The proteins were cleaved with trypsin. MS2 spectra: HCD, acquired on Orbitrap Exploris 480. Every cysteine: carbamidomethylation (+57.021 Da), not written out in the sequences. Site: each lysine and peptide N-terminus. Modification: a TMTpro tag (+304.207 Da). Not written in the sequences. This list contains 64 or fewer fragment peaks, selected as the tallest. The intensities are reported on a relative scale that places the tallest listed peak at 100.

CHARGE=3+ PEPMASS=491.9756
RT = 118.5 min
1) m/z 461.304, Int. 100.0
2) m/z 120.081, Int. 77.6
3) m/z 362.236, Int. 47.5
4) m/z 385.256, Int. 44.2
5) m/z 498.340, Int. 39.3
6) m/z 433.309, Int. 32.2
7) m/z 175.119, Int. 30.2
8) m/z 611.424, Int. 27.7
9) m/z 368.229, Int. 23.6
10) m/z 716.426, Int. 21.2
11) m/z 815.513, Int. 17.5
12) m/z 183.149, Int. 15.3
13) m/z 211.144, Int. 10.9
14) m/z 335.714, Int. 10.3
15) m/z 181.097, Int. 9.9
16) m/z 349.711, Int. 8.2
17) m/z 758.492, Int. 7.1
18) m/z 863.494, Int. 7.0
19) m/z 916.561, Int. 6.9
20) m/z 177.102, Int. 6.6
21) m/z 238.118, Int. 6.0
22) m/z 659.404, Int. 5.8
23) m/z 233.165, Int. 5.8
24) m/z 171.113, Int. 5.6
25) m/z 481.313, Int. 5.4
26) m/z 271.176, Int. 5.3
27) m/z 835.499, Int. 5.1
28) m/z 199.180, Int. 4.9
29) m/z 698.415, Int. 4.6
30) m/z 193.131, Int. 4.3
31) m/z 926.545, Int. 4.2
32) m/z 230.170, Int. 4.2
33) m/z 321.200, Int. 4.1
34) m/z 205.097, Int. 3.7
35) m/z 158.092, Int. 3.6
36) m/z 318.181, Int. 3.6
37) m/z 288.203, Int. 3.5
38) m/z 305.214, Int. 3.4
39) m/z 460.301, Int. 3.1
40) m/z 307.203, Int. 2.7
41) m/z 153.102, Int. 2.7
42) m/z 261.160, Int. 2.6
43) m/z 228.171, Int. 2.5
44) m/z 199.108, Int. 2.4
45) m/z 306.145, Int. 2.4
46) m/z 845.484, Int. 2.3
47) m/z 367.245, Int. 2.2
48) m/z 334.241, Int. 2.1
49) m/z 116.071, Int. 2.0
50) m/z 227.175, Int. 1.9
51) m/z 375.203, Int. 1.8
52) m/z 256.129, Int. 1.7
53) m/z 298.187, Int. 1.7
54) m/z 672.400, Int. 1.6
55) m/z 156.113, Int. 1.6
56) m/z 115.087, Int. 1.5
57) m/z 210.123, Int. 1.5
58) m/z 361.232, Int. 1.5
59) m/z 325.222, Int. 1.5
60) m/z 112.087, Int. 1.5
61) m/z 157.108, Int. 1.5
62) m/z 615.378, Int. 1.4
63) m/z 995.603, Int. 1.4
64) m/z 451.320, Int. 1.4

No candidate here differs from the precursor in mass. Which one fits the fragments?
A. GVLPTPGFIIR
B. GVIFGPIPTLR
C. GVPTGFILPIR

GVPTGFILPIR, choice C. Matched fragment ions of the b and y series: 5 for A, 4 for B and 14 for C.

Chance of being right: 99%
Fragment ions: y1+ 175.12, y2+ 288.20, y3+ 385.26, y3++ 193.13, y4+ 498.34, y5+ 611.42, y6+ 758.49, y7+ 815.51, y8+ 916.56, b1+ 362.24, b2+ 461.30, b4+ 659.40, b5+ 716.43, b6+ 863.49, y1-H2O+ 157.11, y1-NH3+ 158.09, y2-NH3+ 271.18, y3-H2O+ 367.25, y3-NH3+ 368.23, y4-NH3+ 481.31, y9-H2O+ 995.60, b5-H2O+ 698.42, b6-H2O+ 845.48, a1+ 334.24, a2+ 433.31, a6+ 835.50, int(PT-CO) 171.11, int(GF-CO) 177.10, int(PT-H2O) 181.10, int(LP-CO) 183.15, int(PT) 199.11, int(IL-CO) 199.18, int(GF) 205.10, int(LP) 211.14, int(IL) 227.18, int(FI-CO) 233.17, int(PTG-H2O) 238.12, int(PTG) 256.13, int(FI) 261.16, int(TGF) 306.15, int(GFI) 318.18, imm. R-NH3 112.09, imm. F 120.08, cleaved tag 305.21